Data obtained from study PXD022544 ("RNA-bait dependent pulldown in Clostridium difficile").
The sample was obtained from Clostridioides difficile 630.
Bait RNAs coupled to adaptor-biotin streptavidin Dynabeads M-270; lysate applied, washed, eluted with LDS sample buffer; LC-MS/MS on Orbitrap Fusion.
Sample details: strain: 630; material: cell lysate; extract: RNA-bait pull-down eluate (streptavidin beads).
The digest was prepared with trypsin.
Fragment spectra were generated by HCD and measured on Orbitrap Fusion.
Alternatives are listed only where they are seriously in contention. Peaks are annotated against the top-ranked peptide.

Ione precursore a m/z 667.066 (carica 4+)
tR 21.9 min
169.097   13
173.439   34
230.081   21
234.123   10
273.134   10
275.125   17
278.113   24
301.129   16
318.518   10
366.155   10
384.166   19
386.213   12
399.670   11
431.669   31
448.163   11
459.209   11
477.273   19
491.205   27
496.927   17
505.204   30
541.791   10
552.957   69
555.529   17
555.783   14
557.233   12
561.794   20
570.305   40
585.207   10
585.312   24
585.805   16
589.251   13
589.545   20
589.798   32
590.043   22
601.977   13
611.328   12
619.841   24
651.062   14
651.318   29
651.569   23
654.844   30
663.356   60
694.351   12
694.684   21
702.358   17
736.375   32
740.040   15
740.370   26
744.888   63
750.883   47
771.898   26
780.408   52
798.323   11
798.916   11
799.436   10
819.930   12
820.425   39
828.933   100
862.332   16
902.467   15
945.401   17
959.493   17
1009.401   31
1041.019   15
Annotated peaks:
386.213 y(4)
477.273 y(9)++
318.518 y(9)+++
541.791 y(10)++ +E
570.305 y(11)++ +G
619.841 y(12)++ +V
663.356 y(13)++ +S
744.888 y(14)++ +Y
496.927 y(14)+++
780.408 y(15)++ +A
828.933 y(16)++ +P
552.957 y(16)+++
902.467 y(17)++ +F
601.977 y(17)+++
959.493 y(18)++ +N
1041.019 y(19)++ +Y
694.351 y(19)+++
740.040 y(20)+++ +H
589.545 y(21)++++ +H
448.163 b(3) +YM(+15.99)H
862.332 b(6) +HYN
431.669 b(6)++
1009.401 b(7) +F
505.204 b(7)++
589.251 b(9)++ +PA
561.794 y(11)-NH3++
654.844 y(13)-NH3++
736.375 y(14)-NH3++
771.898 y(15)-NH3++
819.930 y(16)-H2O++
820.425 y(16)-NH3++
384.166 b(3)-CH4SO
945.401 b(7)-CH4SO
169.097 PA internal
273.134 HY-CO internal
275.125 HH internal
278.113 YN internal
301.129 HY internal
589.798 y(21)++++ M+1
694.684 y(19)+++ M+1
740.370 y(20)+++ M+1
Candidate: YM(+15.99)HHYNFPAYSVGEARPSRGPGR
Certainty: secure
Chemical formula: C118H169N37O33S | Monoisotopic mass: 2664.2404 Da | Explained intensity: 72% | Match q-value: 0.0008 | Source protein: Polyribonucleotide nucleotidyltransferase (pnp, Q18BI4) | Organism: Clostridioides difficile | Neutral mass: 2664.235 Da | Residues the ladder does not order: Y1-M2, A15-R19, G20-R23